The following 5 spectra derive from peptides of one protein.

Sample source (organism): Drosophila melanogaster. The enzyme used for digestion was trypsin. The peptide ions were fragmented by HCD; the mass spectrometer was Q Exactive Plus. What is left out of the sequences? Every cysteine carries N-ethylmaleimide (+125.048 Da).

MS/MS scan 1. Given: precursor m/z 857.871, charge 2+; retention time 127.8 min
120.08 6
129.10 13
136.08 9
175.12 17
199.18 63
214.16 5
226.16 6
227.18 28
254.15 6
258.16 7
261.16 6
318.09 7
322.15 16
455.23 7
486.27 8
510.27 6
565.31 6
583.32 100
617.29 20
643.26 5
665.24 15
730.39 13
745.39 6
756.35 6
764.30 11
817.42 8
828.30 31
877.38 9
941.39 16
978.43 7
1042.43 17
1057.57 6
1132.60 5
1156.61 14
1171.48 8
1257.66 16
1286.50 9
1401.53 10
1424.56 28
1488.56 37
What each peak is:
ion	m/z
y_1 +R	175.12
y_2 +M[Oxidation]	322.15
y_4 +CD	665.24
y_5 +Y	828.30
y_6 +L	941.39
y_7 +T	1042.43
y_8 +E	1171.48
y_9 +D	1286.50
y_10 +D	1401.53
y_11 +S	1488.56
b_2 +IL	227.18
y_2-CH4SO	258.16
y_5-CH4SO	764.30
y_6-CH4SO	877.38
y_7-CH4SO	978.43
y_11-CH4SO	1424.56
b_7-H2O	756.35
a_2	199.18
internal-SDD	318.09
Imm-Y	136.08
Candidates, best first:
  ILSDDETLYCDM[Oxidation]R (confident, 99%)

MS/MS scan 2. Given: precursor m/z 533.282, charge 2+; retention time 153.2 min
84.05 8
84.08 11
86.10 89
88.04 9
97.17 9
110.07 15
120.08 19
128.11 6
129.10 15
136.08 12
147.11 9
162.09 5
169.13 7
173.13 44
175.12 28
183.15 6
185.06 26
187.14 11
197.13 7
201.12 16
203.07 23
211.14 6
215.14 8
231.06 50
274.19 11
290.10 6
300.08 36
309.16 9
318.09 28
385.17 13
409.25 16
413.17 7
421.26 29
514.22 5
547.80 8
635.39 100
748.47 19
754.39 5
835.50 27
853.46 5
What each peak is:
ion	m/z
y_1 +R	175.12
y_2 +V	274.19
y_3 +F	421.26
y_5 +TL	635.39
y_6 +L	748.47
y_7 +S	835.50
b_2 +DD	231.06
b_3 +S	318.09
y_7-H2O²⁺	409.25
b_3-H2O	300.08
b_4-H2O	413.17
b_5-H2O	514.22
a_1	88.04
a_2	203.07
a_3	290.10
internal-SL-CO	173.13
internal-LT-CO	187.14
internal-LT-H2O	197.13
internal-SL	201.12
internal-LT	215.14
Imm-L/I	86.10
Imm-F	120.08
Candidates, best first:
  DDSLTLFVR (confident, 99%)

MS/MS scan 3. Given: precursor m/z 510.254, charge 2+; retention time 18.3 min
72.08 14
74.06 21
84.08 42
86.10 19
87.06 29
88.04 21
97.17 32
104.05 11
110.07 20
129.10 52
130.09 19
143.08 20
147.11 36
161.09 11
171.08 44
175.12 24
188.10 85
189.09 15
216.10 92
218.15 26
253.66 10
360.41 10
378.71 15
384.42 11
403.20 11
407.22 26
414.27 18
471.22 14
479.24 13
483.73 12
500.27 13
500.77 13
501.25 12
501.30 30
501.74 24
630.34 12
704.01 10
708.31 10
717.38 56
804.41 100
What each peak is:
ion	m/z
y_1 +K	147.11
y_2 +A	218.15
y_4 +PV	414.27
y_5 +S	501.30
y_6 +E	630.34
y_7 +S	717.38
y_8 +S	804.41
b_2 +NT	216.10
y_1-H2O	129.10
y_1-NH3	130.09
a_1	87.06
a_2	188.10
parent-H2O²⁺	501.25
parent-NH3²⁺	501.74
internal-TS-CO	161.09
internal-TS-H2O	171.08
internal-TS	189.09
Imm-V	72.08
Imm-T	74.06
Imm-K-NH3	84.08
Candidates, best first:
  NTSSESPVAK (confident, 99%)

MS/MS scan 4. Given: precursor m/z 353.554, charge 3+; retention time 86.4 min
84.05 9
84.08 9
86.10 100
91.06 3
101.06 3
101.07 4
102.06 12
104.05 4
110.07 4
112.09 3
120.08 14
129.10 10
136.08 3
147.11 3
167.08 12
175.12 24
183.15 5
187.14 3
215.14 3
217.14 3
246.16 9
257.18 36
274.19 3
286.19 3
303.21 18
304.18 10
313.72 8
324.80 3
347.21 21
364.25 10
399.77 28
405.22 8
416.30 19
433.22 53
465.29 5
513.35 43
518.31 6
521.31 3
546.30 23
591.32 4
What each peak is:
ion	m/z
y_1 +R	175.12
y_2 +K	303.21
y_3 +I	416.30
y_4 +P	513.35
y_4²⁺	257.18
y_5²⁺ +L	313.72
b_2 +RF	304.18
b_3 +E	433.22
b_4 +L	546.30
y_2-NH3	286.19
a_3	405.22
a_4	518.31
Imm-E-H2O	84.05
Imm-K-NH3	84.08
Imm-L/I	86.10
Imm-E	102.06
Imm-R-NH3	112.09
Imm-F	120.08
Candidates, best first:
  RFELPIKR (confident, 99%)

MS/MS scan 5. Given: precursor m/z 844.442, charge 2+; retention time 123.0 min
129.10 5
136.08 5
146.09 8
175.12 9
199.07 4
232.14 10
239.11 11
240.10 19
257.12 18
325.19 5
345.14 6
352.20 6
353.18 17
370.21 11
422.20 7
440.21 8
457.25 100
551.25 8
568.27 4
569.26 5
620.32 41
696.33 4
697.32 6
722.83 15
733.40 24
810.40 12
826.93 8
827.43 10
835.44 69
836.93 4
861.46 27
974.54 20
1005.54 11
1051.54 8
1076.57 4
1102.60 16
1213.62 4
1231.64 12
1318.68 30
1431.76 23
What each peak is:
ion	m/z
y_1 +R	175.12
y_2 +G	232.14
y_4 +PQ	457.25
y_5 +Y	620.32
y_6 +L	733.40
y_7 +Q	861.46
y_8 +L	974.54
y_9 +Q	1102.60
y_11 +SE	1318.68
y_12 +L	1431.76
b_2 +QQ	257.12
b_3 +L	370.21
b_7	827.43
b_10 +QLY	1231.64
b_2-H2O	239.11
b_2-NH3	240.10
b_3-H2O	352.20
b_3-NH3	353.18
b_4-NH3	440.21
b_5-H2O	568.27
b_5-NH3	569.26
b_6-H2O	696.33
b_6-NH3	697.32
b_7-NH3	810.40
b_9-NH3	1051.54
b_10-H2O	1213.62
parent-H2O²⁺	835.44
internal-SEQ	345.14
Imm-Y	136.08
Candidates, best first:
  QQLSEQLQLYPQGR (confident, 99%)

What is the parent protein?
Ubiquitin carboxyl-terminal hydrolase 47 (Usp47, Q24574).